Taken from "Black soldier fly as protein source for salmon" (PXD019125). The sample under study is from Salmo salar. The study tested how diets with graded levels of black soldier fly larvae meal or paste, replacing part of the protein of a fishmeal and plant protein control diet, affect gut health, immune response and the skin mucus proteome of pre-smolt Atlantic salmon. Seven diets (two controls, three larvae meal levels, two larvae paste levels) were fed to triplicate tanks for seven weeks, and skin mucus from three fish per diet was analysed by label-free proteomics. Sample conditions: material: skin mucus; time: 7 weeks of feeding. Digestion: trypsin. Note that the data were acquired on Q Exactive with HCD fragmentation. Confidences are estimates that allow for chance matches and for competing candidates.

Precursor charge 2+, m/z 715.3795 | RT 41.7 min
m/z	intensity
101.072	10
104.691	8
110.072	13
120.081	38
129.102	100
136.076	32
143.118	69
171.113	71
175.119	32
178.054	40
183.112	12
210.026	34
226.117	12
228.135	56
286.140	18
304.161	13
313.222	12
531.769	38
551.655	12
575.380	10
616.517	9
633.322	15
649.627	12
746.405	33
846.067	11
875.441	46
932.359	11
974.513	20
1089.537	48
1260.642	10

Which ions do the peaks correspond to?
171.113: b2
143.118: a2
228.135: b3
1089.537: y9
875.441: y7
746.405: y6
175.119: y1
974.513: y8
286.140: int GLD
633.322: y5
304.161: y2

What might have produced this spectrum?
VAGLDVELTVEER
P(correct): 99%
Not ruled out: n/a

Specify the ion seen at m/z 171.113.
Ion: b2. m/z: 171.113. Corresponds to the first 2 residues (VA), charge 1+.

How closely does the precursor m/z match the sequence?
The theoretical value, m/z 715.3803, yields a relative error of -1.1 ppm.

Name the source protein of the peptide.
14-3-3 protein epsilon (LOC106580784, A0A1S3NQH2), residues 30 to 42; the same sequence is also encoded elsewhere (other genes: 2).